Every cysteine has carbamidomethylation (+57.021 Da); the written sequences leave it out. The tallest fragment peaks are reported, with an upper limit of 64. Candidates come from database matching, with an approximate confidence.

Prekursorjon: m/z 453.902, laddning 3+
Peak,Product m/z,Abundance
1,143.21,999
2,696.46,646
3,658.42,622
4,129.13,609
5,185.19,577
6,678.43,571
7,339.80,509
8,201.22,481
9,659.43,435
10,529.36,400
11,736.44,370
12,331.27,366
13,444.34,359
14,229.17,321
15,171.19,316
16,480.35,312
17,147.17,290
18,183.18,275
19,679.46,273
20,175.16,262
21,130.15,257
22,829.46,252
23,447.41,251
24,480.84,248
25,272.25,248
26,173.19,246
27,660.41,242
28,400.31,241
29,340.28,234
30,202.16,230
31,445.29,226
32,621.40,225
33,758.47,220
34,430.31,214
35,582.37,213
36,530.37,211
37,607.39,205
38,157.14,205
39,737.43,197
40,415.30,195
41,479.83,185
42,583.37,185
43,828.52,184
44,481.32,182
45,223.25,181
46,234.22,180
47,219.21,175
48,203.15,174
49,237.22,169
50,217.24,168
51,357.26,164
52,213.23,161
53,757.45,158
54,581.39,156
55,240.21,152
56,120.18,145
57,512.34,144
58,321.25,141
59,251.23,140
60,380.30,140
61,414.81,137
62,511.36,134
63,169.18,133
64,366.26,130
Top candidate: SNSLVEYHVPSK
Match confidence: 98%
Intensity explained: 12%; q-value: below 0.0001; Protein's organism: Nitrosopumilus maritimus
What each peak is: 147.17: y1+ +K; 234.22: y2+ +S; 331.27: y3+ +P; 479.83: y8++; 607.39: b11++; 129.13: y1-H2O+; 430.31: y4+ or y7++

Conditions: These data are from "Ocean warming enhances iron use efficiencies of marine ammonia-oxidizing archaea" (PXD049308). The sample under study is from Nitrosopumilus maritimus SCM1. Mid-exponential cells; proteins extracted by modified bead-beating method, trypsin digested; LC-MS/MS on Dionex nanoLC coupled to Thermo Orbitrap Fusion. Sample conditions: strain: SCM1; material: whole cells; medium: trace metal clean medium with 1 mM ammonia. Digestion protease: trypsin. The measurements were made on Orbitrap Fusion. Fragment m/z values are accurate only to about 0.5.